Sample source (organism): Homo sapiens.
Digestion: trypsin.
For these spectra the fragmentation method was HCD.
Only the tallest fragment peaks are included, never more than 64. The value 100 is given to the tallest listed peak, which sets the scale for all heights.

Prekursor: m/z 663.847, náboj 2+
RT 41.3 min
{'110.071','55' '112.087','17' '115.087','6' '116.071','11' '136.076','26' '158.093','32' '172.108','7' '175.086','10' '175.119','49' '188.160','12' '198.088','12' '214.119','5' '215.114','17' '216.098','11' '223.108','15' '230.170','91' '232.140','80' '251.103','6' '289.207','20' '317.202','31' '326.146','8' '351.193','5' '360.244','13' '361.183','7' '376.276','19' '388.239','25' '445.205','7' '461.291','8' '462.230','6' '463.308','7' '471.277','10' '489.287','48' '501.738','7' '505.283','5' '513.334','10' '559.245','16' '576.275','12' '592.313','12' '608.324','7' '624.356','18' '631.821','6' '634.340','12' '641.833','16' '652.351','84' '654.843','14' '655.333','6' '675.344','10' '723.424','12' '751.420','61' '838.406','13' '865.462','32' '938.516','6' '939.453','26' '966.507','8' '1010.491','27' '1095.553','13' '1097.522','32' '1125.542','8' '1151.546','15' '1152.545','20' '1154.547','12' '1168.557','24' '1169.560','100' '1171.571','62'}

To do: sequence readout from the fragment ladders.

The 2+ precursor ion, m/z 663.847, has neutral mass 1325.679 Da.

Reading from the C-terminal end, the y series starts at water plus a proton (19.018):
y1 175.119: +156.101 = R
y2 232.140: +57.021 = G
y3 361.183: +129.043 = E
y4 462.230: +101.047 = T
y5 576.275: +114.045 = N
y6 675.344: +99.069 = V
y7 838.406: +163.062 = Y
y8 939.453: +101.047 = T
y9 1010.491: +71.038 = A
Going from the last y ion to the whole peptide (MH+): 316.20 = S with the terminal +229.16

b-ion ladder, read starting at the N-terminus, from a single proton (1.007):
b1 317.202: +316.195 = S with the terminal +229.16
b2 388.239: +71.037 = A
b3 489.287: +101.048 = T
b4 652.351: +163.064 = Y
b5 751.420: +99.069 = V
b6 865.462: +114.042 = N
b7 966.507: +101.045 = T
b8 1095.553: +129.046 = E
Subtract the last b ion from the whole peptide (MH+, less water): 213.12 = tentatively G + R, or N + V, order unknown

The peptide that matches is [TMT6plex]-SATYVNTEGR, with a calculated mass of 1325.678 Da.

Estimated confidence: 99%
Peaks accounted for: 112.087 imm R-NH3 | 136.076 imm Y | 158.093 y1-NH3 | 175.119 y1 | 198.088 int. NT-H2O | 214.119 int. VN | 215.114 y2-NH3 | 216.098 int. NT | 230.170 whole tag | 232.140 y2 | 289.207 a1 | 317.202 b1 | 360.244 a2 | 361.183 y3 | 388.239 b2 | 445.205 y4-NH3 | 461.291 a3 | 462.230 y4 | 471.277 b3-H2O | 489.287 b3 | 559.245 y5-NH3 | 576.275 y5 | 624.356 a4 | 634.340 b4-H2O | 652.351 b4 | 654.843 precursor-H2O^2 | 655.333 precursor-NH3^2 | 675.344 y6 | 723.424 a5 | 751.420 b5 | 838.406 y7 | 865.462 b6 | 938.516 a7 | 939.453 y8 | 966.507 b7 | 1010.491 y9 | 1095.553 b8